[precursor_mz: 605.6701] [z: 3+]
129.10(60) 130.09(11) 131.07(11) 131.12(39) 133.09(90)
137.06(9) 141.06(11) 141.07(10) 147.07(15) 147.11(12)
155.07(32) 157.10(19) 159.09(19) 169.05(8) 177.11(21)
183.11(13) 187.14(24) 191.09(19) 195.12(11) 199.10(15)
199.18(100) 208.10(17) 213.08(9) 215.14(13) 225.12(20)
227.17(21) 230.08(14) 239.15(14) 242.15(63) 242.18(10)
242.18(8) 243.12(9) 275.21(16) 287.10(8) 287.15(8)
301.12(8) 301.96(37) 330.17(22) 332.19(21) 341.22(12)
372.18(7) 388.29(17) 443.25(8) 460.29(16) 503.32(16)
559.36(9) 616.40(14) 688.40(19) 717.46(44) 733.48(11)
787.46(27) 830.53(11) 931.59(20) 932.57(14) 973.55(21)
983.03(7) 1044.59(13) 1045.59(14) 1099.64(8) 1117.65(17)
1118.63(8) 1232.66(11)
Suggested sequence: IQVGANDGETITIDLKK
How sure: 0.99
PTMs: none; Elemental formula: C78H135N21O28; Theoretical neutral mass: 1813.9785 Da; Explained intensity: 32%; Bonds covered: 12 of 16; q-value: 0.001; Observed mass: 1813.988 Da
Ions assigned: y_1-H2O = 129.10 | y_1-NH3 = 130.09 | y_1 = 147.11 | b_2-NH3 = 225.12 | b_2 = 242.15 | y_2 = 275.21 | int NDG = 287.10 | int TID = 330.17 | b_3 = 341.22 | y_3 = 388.29 | int ITID = 443.25 | y_4 = 503.32 | y_5 = 616.40 | y_6 = 717.46 | y_7 = 830.53 | y_8 = 931.59 | y_10-H2O = 1099.64 | y_10 = 1117.65 | y_11 = 1232.66

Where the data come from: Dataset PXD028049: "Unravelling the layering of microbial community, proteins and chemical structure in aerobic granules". Sample conditions: organism: microbial community (aerobic granular sludge); extract: cation exchange resin layer extraction, protein. The peptides come from proteins digested with trypsin. Spectra from Q Exactive HF.